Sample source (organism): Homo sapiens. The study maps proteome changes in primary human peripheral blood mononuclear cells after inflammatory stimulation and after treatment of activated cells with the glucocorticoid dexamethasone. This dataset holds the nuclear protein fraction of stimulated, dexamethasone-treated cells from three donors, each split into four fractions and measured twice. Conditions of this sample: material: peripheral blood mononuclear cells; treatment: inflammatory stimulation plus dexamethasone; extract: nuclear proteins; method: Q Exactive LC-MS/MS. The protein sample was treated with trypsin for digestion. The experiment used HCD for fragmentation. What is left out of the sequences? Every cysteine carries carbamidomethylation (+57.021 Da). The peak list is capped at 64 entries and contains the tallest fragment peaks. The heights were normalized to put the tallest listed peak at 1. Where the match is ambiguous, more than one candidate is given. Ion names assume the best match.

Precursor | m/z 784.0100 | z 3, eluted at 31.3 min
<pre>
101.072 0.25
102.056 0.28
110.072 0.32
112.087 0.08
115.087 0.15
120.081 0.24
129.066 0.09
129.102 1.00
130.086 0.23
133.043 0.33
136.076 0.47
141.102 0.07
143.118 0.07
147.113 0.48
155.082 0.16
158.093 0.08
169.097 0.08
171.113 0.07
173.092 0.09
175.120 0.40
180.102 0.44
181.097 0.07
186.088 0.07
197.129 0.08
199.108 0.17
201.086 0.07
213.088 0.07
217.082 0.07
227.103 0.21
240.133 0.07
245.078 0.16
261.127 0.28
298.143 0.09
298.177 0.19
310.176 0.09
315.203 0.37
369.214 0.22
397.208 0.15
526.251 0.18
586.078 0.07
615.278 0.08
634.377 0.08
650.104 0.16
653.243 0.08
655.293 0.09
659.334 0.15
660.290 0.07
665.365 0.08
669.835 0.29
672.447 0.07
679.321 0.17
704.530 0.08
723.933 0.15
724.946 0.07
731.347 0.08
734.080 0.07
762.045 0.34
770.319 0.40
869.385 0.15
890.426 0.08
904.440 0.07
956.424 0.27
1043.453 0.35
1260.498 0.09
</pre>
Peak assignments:
102.06,immonium E
129.10,y1-H2O
130.09,y1-NH3
133.04,immonium C(cam)
136.08,immonium Y
147.11,y1
197.13,b2-CH4SO
199.11,y3++
261.13,b2
310.18,y2
397.21,y3
526.25,y4
655.29,y5
770.32,y6
869.39,y7
890.43,b8
956.42,y8
1043.45,y9
1260.50,y11
Likeliest peptide: LM(ox)GIKSEDEAGCSSVDEESYK (prob. 0.99)
Modifications: oxidation on M2 | Mass error: +4.0 ppm | Bonds covered: 12 of 20 | Species: Homo sapiens | Order not shown by the fragments: L1-M2, G3-D8, E9-A10, G11-C12